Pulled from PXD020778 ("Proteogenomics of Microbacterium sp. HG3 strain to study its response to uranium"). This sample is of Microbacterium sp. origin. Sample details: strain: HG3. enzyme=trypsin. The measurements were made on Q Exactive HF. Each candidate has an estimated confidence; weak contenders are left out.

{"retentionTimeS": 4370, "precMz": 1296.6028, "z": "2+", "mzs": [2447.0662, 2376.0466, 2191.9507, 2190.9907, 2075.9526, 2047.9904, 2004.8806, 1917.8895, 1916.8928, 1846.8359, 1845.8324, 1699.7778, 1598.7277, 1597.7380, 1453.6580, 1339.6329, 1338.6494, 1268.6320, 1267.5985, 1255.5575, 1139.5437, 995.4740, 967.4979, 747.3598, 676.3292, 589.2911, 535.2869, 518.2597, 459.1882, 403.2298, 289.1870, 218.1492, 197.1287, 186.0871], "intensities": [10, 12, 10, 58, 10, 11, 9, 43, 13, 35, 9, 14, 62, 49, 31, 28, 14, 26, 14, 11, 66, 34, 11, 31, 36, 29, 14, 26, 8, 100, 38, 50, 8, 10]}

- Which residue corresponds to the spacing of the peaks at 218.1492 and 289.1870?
  The gap equals 71.0378 and corresponds to alanine (A), which has a residue mass of 71.0371.

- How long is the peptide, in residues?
  26 residues.

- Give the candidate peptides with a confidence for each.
  1) (pyro)-QNIPVFERGDGAASGDTFASADNAAK - near certain

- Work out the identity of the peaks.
  int(NA) 186.0871, int(PV) 197.1287, y2 218.1492, y3 289.1870, y4 403.2298, y5 518.2597, b5 535.2869, y6 589.2911, y7 676.3292, y8 747.3598, b8 967.4979, y10 995.4740, b10 1139.5437, b12 1267.5985, b13 1338.6494, y16 1453.6580, b16 1597.7380, b16 iso1 1598.7277, b18 1845.8324, b19 1916.8928

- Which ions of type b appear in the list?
  b5, b8, b10, b12, b13, b16, b18 and b19.

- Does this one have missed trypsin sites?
  1 skipped, after R8.

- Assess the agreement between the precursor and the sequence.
  Calculated m/z 1296.6017 implies an error of +0.9 ppm.

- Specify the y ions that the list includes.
  y2, y3, y4, y5, y6, y7, y8, y10 and y16.